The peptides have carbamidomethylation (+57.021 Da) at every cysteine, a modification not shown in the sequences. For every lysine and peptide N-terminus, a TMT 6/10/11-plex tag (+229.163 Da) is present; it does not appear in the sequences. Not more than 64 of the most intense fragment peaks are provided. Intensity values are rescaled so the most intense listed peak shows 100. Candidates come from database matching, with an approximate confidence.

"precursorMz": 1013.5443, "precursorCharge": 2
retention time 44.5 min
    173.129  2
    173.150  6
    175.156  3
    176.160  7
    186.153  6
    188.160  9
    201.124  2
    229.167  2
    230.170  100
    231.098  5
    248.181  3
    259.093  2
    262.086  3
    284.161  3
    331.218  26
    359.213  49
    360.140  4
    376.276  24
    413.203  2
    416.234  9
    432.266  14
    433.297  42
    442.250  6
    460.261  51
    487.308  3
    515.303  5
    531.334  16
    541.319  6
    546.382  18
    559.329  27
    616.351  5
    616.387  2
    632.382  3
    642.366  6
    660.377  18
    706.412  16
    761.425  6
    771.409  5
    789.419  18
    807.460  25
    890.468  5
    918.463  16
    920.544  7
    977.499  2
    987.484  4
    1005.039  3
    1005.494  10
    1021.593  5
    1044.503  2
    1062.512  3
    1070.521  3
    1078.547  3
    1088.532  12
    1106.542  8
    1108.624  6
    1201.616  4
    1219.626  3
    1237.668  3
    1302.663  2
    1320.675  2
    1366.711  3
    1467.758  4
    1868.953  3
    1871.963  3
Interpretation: ETVTEESTITCLGK
Confidence: confident, 99%
Mods: only the fixed ones
Elemental formula: C80[13C]8H150N18[15N]2O31S
Intensity explained: 88%
Backbone bonds with an ion: 13 of 13
From protein: Elongation factor 2 (Q9NDT2)
Taxon: Plasmodium falciparum
Stretches of unproven order: none
Peak annotations: 376.276 [y1], 433.297 [y2], 546.382 [y3], 706.412 [y4], 807.460 [y5], 920.544 [y6], 1021.593 [y7], 1108.624 [y8], 1237.668 [y9], 1366.711 [y10], 1467.758 [y11], 359.213 [b1], 460.261 [b2], 559.329 [b3], 660.377 [b4], 789.419 [b5], 918.463 [b6], 1005.494 [b7], 1106.542 [b8], 1219.626 [b9], 1320.675 [b10], 442.250 [b2-H2O], 541.319 [b3-H2O], 642.366 [b4-H2O], 771.409 [b5-H2O], 987.484 [b7-H2O], 1088.532 [b8-H2O], 1201.616 [b9-H2O], 1302.663 [b10-H2O], 331.218 [a1], 432.266 [a2], 531.334 [a3], 632.382 [a4], 761.425 [a5], 890.468 [a6], 977.499 [a7], 1078.547 [a8], 1005.039 [prec-NH3 2+], 173.129 [internal TV-CO], 201.124 [internal TV], 231.098 [internal TE], 259.093 [internal EE], 262.086 [internal TC], 360.140 [internal TEE], 230.170 [whole tag]

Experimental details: The sample was obtained from Plasmodium falciparum. Experimental condition: run type: fraction series; material: live cells; treatment: SC83288 dose series and vehicle (DMSO); thermal challenge temperature: 37 °C; TMT channels: 10-point SC83288 concentration range and DMSO; fraction: 8. The digestion used trypsin. Tandem mass spectra were obtained on Q Exactive by means of HCD fragmentation.